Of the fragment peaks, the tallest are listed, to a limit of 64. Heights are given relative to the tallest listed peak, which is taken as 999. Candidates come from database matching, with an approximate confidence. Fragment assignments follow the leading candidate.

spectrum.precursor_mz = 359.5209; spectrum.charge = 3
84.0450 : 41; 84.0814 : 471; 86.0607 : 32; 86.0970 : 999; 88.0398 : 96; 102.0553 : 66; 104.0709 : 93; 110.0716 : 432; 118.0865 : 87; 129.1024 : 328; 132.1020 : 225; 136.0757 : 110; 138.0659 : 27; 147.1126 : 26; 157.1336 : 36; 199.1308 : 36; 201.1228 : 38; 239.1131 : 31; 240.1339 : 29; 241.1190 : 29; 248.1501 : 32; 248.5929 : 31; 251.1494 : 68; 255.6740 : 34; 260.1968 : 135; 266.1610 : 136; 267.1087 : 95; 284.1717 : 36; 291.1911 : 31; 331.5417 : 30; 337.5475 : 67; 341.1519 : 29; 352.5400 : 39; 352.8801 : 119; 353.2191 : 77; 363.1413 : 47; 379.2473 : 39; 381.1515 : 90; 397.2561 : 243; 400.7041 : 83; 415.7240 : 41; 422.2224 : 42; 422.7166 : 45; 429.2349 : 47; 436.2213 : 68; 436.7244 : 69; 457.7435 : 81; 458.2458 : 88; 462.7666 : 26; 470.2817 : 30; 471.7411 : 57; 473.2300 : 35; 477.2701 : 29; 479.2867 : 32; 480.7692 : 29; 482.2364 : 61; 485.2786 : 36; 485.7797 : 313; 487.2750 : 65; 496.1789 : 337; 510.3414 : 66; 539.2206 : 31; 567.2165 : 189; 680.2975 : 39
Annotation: {"132.1020": "y1", "260.1968": "y2", "397.2561": "y3", "199.1308": "y3 2+", "510.3414": "y4", "255.6740": "y4 2+", "291.1911": "y5 2+", "267.1087": "b2", "381.1515": "b3", "496.1789": "b4", "248.5929": "b4 2+", "567.2165": "b5", "680.2975": "b6", "473.2300": "b8 2+", "379.2473": "y3-H2O", "363.1413": "b3-H2O", "239.1131": "a2", "539.2206": "a5", "251.1494": "internal IH", "266.1610": "internal HK", "84.0450": "Imm-E-H2O", "84.0814": "Imm-K-NH3", "86.0970": "Imm-L/I", "88.0398": "Imm-D", "102.0553": "Imm-E", "110.0716": "Imm-H"}
Leading candidate: HENDAIHKI
Chance of being right: 99%
Mass error: -0.2 ppm | Share of listed intensity explained: 62% | Backbone bonds with an ion: 7 of 8 | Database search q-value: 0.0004 | Protein's organism: Homo sapiens

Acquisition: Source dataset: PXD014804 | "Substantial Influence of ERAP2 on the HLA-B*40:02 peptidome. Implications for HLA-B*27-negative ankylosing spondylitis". Source organism: Homo sapiens. Sample details: strain: HMy2.C1R transfected with HLA-B*40:02; material: B lymphoblastoid cells; extract: HLA class I-bound peptides (W6/32 immunoaffinity, acid elution). Protease: none. Which instrument and fragmentation? Q Exactive and HCD.